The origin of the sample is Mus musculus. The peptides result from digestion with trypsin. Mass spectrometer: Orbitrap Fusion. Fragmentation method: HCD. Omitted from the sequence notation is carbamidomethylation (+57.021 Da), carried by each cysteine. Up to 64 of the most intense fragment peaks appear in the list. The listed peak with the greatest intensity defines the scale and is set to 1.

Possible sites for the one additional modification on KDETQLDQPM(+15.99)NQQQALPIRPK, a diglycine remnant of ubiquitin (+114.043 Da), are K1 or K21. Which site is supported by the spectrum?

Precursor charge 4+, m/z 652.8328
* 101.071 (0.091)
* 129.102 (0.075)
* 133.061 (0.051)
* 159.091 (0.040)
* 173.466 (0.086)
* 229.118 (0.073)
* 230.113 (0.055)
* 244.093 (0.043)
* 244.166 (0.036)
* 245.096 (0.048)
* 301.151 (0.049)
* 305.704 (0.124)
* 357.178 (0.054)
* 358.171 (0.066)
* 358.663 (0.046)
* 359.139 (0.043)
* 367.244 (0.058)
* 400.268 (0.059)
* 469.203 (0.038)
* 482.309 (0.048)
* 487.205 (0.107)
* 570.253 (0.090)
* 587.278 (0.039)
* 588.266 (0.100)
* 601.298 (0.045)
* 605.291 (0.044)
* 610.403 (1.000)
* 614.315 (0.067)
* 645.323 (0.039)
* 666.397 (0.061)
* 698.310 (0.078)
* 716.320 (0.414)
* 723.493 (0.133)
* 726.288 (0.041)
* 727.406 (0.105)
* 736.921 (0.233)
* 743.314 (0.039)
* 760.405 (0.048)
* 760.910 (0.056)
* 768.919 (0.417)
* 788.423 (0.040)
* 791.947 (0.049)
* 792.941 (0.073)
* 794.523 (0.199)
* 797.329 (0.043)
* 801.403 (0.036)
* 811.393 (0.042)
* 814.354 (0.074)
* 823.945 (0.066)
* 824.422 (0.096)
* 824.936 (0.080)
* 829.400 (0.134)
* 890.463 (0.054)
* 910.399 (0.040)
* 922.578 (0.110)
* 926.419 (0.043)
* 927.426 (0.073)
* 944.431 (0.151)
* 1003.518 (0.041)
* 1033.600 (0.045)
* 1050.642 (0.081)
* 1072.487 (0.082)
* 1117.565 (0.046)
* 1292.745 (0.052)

It is on K1, making the peptide K(+114.04)DETQLDQPM(+15.99)NQQQALPIRPK. Supporting ion data: y5 at 610.403, b5 at 716.320 and y13++ at 768.919. Fit: K1, not K21.

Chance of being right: 0.99
What each peak is:
mz,ion
101.071,imm Q
129.102,y1-H2O
229.118,int LD
230.113,int TQ
244.093,int DQ
244.166,y2
245.096,int PM(+15.99)
305.704,y5++
357.178,int QLD
358.171,b2
358.663,b5++
359.139,int PM(+15.99)N
367.244,int PIR
400.268,y3
469.203,b3-H2O
570.253,b4-H2O
588.266,b4
610.403,y5
698.310,b5-H2O
716.320,b5
723.493,y6
736.921,y13-CH4SO++
743.314,int PM(+15.99)NQQQ
760.405,y13-NH3++
760.910,y13-NH3++ 13C
768.919,y13++
794.523,y7
811.393,b6-H2O
824.422,y14-NH3++
829.400,b6
890.463,y15++
922.578,y8
926.419,b7-H2O
944.431,b7
1033.600,y9-NH3
1050.642,y9
1072.487,b8
1117.565,y19-NH3++
1292.745,y11